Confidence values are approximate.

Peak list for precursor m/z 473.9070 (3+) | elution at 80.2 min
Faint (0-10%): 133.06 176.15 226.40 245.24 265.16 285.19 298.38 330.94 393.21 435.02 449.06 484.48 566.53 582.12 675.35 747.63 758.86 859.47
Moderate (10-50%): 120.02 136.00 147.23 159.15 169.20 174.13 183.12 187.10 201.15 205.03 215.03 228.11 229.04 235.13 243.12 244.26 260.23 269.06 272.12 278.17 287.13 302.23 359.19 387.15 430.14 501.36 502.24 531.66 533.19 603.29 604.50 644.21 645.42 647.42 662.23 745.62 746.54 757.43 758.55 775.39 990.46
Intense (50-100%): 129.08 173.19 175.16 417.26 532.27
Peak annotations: y1 = 175.16 | y3 = 417.26 | y4 = 532.27 | y5 = 645.42 | y6 = 758.55 | y7 = 859.47 | y8 = 990.46 | b2 = 187.10 | b3 = 302.23 | b6 = 662.23 | b7 = 775.39 | y2-17 = 287.13 | a2 = 159.15 | b4 or y7^2 = 430.14 | y4+i = 533.19
Proposed peptide: DADKMTLLDIER
Est. probability: 99%
Molecular formula: C59H102N16O22S
Calculated mass: 1418.7075 Da
Mass error: -5.9 ppm
Matched intensity: 38%
Bonds covered: 9 of 11
From protein: dihydrolipoyllysine-residue succinyltransferase (AB1Y20_022056, A0AB34JFR1)
Species: Prymnesium parvum

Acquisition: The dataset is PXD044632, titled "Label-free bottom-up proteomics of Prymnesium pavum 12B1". Sample origin: Prymnesium parvum. Recorded for this sample: strain: 12B1; material: lyophilized cell pellet; extract: tryptic peptides (urea/SDS lysate). Proteolysis: trypsin. Note that the data were acquired on Orbitrap Fusion with HCD fragmentation. Fragment masses are of low resolution, good to about 0.5 m/z.